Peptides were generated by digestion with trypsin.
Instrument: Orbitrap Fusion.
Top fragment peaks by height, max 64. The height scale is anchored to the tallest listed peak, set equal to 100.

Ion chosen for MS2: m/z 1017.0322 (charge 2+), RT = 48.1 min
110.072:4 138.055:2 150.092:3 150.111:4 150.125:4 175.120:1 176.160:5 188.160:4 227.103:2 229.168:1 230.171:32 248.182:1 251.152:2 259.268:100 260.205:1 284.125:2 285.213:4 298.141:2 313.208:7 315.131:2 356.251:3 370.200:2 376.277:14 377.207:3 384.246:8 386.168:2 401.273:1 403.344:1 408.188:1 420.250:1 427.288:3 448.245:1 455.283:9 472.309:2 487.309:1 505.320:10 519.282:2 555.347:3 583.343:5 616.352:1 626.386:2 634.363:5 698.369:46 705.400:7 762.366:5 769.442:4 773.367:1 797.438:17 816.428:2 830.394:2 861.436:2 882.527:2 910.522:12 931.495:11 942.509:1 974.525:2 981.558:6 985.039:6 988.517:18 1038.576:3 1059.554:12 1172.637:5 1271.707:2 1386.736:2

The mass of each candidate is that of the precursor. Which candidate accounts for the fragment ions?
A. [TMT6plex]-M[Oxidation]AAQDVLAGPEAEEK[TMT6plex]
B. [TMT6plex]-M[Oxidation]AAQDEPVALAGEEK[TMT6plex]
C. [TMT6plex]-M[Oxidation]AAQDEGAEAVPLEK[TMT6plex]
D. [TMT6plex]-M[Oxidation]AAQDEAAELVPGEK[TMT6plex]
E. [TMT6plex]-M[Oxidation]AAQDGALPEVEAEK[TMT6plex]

It is A, [TMT6plex]-M[Oxidation]AAQDVLAGPEAEEK[TMT6plex]. The matched b and y ions number 16 for A, 9 for B, 8 for C, 8 for D and 9 for E.

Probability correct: 0.99
Interpreted peaks: cleaved tag (230.171) | GPE internal (284.125) | PEA internal (298.141) | AQD internal (315.131) | y1 (376.277) | b1 (377.207) | b2-CH4SO (384.246) | AAQD internal (386.168) | a2 (420.250) | b2 (448.245) | b3-CH4SO (455.283) | y2-H2O (487.309) | y2 (505.320) | b3 (519.282) | b4-CH4SO (583.343) | y3-H2O (616.352) | y3 (634.363) | b5-CH4SO (698.369) | y4 (705.400) | b5 (762.366) | b6-CH4SO (797.438) | y5-H2O (816.428) | b6 (861.436) | b7-CH4SO (910.522) | y6 (931.495) | b7 (974.525) | b8-CH4SO (981.558) | p-CH4SO++ (985.039) | y7 (988.517) | b9-CH4SO (1038.576) | y8 (1059.554) | y9 (1172.637) | y10 (1271.707) | y11 (1386.736)